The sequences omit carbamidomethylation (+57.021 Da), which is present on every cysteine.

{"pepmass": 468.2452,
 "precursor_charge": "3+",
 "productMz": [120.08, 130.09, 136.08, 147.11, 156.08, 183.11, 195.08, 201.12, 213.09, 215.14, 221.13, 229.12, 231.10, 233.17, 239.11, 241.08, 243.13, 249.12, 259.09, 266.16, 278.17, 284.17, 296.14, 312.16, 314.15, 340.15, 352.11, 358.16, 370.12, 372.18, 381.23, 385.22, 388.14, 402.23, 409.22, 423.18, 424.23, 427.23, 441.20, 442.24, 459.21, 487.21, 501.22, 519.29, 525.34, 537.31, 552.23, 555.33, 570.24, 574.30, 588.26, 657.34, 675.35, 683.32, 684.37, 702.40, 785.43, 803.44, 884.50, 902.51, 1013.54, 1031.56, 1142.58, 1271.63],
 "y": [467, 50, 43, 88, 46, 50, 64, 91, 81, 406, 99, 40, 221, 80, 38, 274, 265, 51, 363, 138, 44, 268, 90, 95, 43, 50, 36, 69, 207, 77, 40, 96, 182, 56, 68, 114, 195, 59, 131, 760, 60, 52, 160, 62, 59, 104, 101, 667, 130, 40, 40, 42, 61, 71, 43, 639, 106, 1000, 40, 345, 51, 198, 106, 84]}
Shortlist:
#1 IEEEVTFLGTHK - 0.99
PTMs: none; Formula: C63H99N15O21; Mass error: -0.2 ppm; Matched intensity: 85%; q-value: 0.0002; Source protein: Tether containing UBX domain for GLUT4 isoform X1 (LOC113495775, A0A7E5VQQ9); Location: 284-295; Protein's organism: Trichoplusia ni; Precursor neutral mass: 1401.714 Da
Matched peaks: 147.11 (y1+), 284.17 (y2+), 385.22 (y3+), 442.24 (y4+), 555.33 (y5+), 278.17 (y5++), 702.40 (y6+), 803.44 (y7+), 402.23 (y7++), 902.51 (y8+), 1031.56 (y9+), 243.13 (b2+), 372.18 (b3+), 501.22 (b4+), 130.09 (y1-NH3+), 266.16 (y2-H2O+), 424.23 (y4-H2O+), 537.31 (y5-H2O+), 785.43 (y7-H2O+), 884.50 (y8-H2O+), 1013.54 (y9-H2O+), 1142.58 (y10-H2O+), 1271.63 (y11-H2O+), 683.32 (b6-H2O+), 215.14 (a2+), 183.11 (internal-VT-H2O), 201.12 (internal-VT), 221.13 (internal-TF-CO), 229.12 (internal-EV), 231.10 (internal-EE-CO), 239.11 (internal-TH), 241.08 (internal-EE-H2O), 249.12 (internal-TF), 259.09 (internal-EE), 296.14 (internal-GTH), 340.15 (internal-EEV-H2O), 358.16 (internal-EEV), 370.12 (internal-EEE-H2O), 388.14 (internal-EEE), 409.22 (internal-LGTH), 487.21 (internal-EEEV), 120.08 (imm. F)

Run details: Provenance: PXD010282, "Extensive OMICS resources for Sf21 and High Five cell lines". The study's record names Spodoptera frugiperda and Trichoplusia ni. Sample conditions: strain: High Five; material: cells; extract: tryptic peptides, high pH reversed-phase prefractionated; method: MaxQuant Andromeda peak list, HCD FTMS. Digest: trypsin. Fragment m/z values are singly charged equivalents where a charge could be assigned, and as recorded otherwise.